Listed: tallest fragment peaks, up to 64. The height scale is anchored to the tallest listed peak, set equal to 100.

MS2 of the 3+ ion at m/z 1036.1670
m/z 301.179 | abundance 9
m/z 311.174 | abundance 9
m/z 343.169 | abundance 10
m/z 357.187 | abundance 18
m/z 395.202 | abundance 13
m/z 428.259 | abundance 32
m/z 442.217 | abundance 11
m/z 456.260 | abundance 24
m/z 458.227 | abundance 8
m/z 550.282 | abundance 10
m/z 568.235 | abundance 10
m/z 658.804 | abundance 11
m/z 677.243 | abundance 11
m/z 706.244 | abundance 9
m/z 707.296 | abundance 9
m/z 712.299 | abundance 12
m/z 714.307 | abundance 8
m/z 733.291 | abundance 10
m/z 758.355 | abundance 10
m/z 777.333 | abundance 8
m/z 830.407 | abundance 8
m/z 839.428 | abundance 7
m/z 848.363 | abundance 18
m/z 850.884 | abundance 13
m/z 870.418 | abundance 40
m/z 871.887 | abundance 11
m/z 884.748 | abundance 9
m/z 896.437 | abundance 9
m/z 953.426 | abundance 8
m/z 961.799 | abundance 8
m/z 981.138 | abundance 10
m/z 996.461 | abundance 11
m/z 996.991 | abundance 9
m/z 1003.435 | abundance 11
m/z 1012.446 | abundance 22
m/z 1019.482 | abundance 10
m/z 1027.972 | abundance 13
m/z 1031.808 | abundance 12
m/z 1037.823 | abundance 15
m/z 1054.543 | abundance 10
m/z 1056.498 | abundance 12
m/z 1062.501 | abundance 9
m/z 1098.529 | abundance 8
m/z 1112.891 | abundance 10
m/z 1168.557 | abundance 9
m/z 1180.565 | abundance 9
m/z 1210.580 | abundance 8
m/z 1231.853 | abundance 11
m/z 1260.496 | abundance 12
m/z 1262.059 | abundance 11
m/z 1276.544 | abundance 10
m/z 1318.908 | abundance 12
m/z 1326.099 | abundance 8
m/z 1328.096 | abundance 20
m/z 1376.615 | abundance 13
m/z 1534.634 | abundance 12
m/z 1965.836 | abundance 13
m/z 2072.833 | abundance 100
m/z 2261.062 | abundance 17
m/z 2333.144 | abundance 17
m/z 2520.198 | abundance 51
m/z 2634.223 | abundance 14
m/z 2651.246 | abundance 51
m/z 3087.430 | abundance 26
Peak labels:
2520.198,y25
2651.246,y26
870.418,y8
456.260,b4
357.187,b3
2261.062,y22
2634.223,y26-NH3
1056.498,b10-H2O
996.461,b19-H2O(2+)
1326.099,y26(2+)
Peptide matches:
1. LGWVMTSADLNQDGHGDLVVGAPGYSHPGR - 0.60

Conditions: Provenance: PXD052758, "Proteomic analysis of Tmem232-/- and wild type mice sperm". The analysed material came from Mus musculus. Sample details: material: sperm from caudal epididymis; time: 8 weeks old; multiplexed genotypes: Tmem232 knockout and wild type. Proteins were proteolysed with trypsin. Analysis was carried out on timsTOF Pro. Peaks come from MaxQuant's processed lists, in which most multiply charged fragments are given as 1+.